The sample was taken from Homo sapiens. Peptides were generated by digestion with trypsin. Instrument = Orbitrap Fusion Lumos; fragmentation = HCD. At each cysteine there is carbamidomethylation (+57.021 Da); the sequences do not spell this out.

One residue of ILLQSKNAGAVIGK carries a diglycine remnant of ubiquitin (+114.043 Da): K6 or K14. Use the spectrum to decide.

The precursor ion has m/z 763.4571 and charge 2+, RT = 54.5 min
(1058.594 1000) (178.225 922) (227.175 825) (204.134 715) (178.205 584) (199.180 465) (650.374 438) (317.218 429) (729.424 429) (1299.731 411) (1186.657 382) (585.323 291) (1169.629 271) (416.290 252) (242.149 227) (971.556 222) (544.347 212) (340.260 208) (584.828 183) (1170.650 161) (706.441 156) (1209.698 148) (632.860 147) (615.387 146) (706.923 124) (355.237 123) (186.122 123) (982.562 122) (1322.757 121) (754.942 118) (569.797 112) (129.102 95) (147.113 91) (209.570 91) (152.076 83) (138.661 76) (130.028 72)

Agreement with y2 at 204.134, y3 at 317.218 and y4 at 416.290 is found for K6 but not for K14. So it is K6: ILLQSK[GG]NAGAVIGK.

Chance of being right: 0.99
Annotation:
- y1-18, 129.102
- y1, 147.113
- y2-18, 186.122
- a2, 199.180
- y2, 204.134
- b2, 227.175
- int LQ, 242.149
- y3, 317.218
- b3, 340.260
- y4, 416.290
- y6, 544.347
- y11-18^2, 584.828
- y11-17^2, 585.323
- y7, 615.387
- y12^2, 650.374
- y13^2, 706.923
- y8, 729.424
- parent-17^2, 754.942
- y9, 971.556
- b8, 982.562
- y10, 1058.594
- y11-17, 1169.629
- y11, 1186.657
- b11, 1209.698
- y12, 1299.731
- b12, 1322.757